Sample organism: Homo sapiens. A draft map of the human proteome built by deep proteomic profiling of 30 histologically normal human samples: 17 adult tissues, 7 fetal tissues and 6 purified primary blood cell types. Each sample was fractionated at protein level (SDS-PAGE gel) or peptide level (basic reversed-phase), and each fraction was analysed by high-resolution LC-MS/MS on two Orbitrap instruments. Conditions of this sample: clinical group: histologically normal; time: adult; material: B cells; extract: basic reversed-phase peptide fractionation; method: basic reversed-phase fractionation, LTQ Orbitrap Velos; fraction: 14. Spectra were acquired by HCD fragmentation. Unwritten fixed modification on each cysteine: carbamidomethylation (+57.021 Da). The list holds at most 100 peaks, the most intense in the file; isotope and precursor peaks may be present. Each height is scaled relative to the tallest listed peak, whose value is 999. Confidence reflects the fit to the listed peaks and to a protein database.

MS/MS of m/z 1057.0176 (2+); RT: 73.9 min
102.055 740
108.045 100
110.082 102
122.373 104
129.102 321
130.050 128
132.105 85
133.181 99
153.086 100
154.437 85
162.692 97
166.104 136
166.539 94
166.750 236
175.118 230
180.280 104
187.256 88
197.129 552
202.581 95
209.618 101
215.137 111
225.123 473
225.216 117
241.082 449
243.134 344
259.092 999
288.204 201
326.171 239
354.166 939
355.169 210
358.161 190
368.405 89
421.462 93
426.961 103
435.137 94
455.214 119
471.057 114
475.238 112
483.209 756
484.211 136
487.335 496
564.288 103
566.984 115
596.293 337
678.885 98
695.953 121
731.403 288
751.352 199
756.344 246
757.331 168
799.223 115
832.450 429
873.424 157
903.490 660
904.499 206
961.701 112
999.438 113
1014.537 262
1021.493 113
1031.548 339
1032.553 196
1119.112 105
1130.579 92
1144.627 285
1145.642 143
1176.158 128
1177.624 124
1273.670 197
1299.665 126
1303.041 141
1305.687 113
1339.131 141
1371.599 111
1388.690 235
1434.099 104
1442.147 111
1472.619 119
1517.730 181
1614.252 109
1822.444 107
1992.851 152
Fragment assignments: immonium E = 102.055; y1 = 175.118; a2 = 197.129; internal LE-CO = 215.137; b2 = 225.123; internal EE-H2O = 241.082; internal LE = 243.134; internal EE = 259.092; y2 = 288.204; a3 = 326.171; b3 = 354.166; b3 isotope = 355.169; internal LED = 358.161; a4 = 455.214; b4 = 483.209; b4 isotope = 484.211; y4 = 487.335; b5 = 596.293; y6 = 731.403; y7 = 832.450; y8 = 903.490; y8 isotope = 904.499; y9 = 1031.548; y9 isotope = 1032.553; y10 = 1144.627; y11 = 1273.670; y12 = 1388.690; y13 = 1517.730
Assignment: [Gln->pyro-Glu]-QLEELEDELQATEDAKLR, confident, 99%
Modified residues: cyclisation to pyroglutamate on the N-terminus; Chemical formula: C89H145N23O36; Precursor mass error: -0.8 ppm; Bond coverage: 14 of 17; Observed mass: 2112.021 Da